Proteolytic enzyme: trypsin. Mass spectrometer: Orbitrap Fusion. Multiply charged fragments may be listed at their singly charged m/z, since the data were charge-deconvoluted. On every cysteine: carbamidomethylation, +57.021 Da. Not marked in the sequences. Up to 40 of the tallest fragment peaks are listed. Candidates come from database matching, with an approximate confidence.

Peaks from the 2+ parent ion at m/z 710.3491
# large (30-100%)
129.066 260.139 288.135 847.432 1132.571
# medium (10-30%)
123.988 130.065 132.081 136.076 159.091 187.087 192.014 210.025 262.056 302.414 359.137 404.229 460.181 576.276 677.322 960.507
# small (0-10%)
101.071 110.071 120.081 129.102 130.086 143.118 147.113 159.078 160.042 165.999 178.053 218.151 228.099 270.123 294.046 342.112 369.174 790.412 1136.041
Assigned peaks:
147.113,y1+ +K
218.151,y2+ +A
404.229,y3+ +W
576.276,y5+ +GD
677.322,y6+ +T
790.412,y7+ +L
847.432,y8+ +G
960.507,y9+ +L
1132.571,y11+ +GD
288.135,b2+ +TW
460.181,b4+ +GD
129.102,y1-H2O+
130.086,y1-NH3+
270.123,b2-H2O+
260.139,a2+
159.078,internal TG
359.137,internal WGD
159.091,imm W
Possible sequences:
#1 TWGDLGLTGDWAK	very high
PTMs: none; Molecular formula: C65H94N16O20; Precursor mass error: +0.4 ppm; Bond coverage: 9 of 12; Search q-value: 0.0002; Neutral mass: 1418.684 Da; Residues the ladder does not order: T1-W2, G3-D4, G9-D10